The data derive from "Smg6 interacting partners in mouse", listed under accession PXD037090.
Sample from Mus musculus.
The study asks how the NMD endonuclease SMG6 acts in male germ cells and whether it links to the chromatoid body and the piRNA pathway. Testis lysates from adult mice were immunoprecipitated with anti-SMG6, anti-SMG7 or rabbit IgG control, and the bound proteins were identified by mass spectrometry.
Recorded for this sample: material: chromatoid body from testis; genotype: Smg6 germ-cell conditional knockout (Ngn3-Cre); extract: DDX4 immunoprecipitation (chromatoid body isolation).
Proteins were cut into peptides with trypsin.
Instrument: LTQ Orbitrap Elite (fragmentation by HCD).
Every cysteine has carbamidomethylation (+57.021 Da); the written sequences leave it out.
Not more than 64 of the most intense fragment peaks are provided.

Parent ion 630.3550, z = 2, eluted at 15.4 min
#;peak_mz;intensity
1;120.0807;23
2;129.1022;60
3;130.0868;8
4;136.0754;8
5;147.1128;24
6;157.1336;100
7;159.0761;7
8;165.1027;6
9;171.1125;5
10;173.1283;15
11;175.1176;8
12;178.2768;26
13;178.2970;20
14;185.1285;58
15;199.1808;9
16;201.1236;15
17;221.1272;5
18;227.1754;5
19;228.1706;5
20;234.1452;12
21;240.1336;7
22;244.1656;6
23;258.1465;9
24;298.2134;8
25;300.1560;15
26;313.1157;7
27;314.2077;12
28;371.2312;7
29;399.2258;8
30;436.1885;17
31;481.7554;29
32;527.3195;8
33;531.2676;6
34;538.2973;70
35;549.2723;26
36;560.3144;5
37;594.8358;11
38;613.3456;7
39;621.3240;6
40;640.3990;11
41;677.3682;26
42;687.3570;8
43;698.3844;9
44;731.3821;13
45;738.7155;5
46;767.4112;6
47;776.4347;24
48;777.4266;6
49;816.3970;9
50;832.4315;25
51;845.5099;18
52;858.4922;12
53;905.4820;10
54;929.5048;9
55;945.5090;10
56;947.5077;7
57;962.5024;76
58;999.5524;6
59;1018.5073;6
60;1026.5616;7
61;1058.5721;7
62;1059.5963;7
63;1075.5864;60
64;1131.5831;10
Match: AILGEVKLCEK - confident
PTMs: only the fixed ones | Chemical formula: C55H98N14O17S | Precursor error: -0.0 ppm | Backbone bonds with an ion: 9 of 10 | Protein's organism: Mus musculus
Marked peaks:
* 147.1128 = y1
* 436.1885 = y3
* 549.2723 = y4
* 677.3682 = y5
* 776.4347 = y6
* 905.4820 = y7
* 962.5024 = y8
* 481.7554 = y8²⁺
* 1075.5864 = y9
* 538.2973 = y9²⁺
* 594.8358 = y10²⁺
* 185.1285 = b2
* 298.2134 = b3
* 129.1022 = y1-H2O
* 130.0868 = y1-NH3
* 258.1465 = y2-H2O
* 531.2676 = y4-H2O
* 157.1336 = a2
* 171.1125 = internal LG
* 199.1808 = internal IL-CO
* 227.1754 = internal IL
* 228.1706 = internal VK
* 300.1560 = internal LGE
* 399.2258 = internal LGEV